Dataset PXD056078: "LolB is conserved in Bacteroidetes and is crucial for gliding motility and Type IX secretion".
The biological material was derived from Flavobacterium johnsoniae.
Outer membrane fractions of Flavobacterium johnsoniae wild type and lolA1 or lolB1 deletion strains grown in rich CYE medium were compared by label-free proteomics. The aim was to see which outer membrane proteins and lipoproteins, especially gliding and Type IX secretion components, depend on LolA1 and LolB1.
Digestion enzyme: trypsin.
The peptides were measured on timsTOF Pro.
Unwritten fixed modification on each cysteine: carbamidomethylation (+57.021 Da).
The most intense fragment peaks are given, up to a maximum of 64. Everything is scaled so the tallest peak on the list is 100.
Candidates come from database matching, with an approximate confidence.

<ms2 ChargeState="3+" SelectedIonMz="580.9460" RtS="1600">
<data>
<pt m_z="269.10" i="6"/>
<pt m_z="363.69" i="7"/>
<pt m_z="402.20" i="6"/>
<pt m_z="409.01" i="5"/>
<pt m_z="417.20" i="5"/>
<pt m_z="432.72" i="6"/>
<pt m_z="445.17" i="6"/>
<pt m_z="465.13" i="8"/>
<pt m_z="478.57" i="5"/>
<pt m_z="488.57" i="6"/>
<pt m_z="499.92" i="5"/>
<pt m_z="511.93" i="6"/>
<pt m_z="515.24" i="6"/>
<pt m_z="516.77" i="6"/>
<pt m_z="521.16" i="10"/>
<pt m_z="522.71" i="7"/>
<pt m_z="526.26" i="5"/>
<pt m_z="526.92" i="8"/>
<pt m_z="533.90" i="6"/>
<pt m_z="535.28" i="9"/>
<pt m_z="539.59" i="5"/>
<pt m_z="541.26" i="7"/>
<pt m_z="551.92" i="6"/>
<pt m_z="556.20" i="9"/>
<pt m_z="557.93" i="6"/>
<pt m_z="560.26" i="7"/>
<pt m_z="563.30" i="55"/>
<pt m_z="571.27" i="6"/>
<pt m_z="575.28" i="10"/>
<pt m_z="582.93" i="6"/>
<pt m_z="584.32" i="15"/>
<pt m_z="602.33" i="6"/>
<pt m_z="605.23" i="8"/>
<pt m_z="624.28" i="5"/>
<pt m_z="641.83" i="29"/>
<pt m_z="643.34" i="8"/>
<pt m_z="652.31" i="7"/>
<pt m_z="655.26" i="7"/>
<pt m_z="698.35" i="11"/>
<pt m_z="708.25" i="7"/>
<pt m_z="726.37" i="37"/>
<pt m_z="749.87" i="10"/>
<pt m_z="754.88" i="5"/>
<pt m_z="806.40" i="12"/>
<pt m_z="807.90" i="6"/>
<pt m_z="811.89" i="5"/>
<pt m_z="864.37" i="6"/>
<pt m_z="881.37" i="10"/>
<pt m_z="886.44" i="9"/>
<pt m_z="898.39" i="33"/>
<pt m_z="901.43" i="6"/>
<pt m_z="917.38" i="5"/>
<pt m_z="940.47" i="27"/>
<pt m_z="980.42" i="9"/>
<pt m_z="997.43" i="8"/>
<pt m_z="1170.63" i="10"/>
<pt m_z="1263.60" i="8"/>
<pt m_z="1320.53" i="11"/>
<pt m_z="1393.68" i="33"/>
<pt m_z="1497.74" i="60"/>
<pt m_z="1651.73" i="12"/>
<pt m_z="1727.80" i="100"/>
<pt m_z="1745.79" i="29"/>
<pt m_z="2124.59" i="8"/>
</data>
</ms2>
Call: ENSQDVKDVYSSLEK [near certain]
Mods: none
Monoisotopic mass: 1739.8214 Da
Backbone bonds with an ion: 7 of 14
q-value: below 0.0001
Neutral mass: 1739.816 Da
Peaks accounted for: y13 (1497.74); y5 (563.30); y6 (726.37); b8-H2O (898.39); y12-NH3 (1393.68); y11++ (641.83); y8 (940.47); y10++ (584.32); y14++ (806.40); prec-NH3+++ (575.28); b5-H2O (556.20); y6++ (363.69); b6-H2O (655.26); int NSQD (445.17); b11-H2O++ (624.28); y13+++ (499.92); int SSLE (417.20); y9-NH3++ (526.26)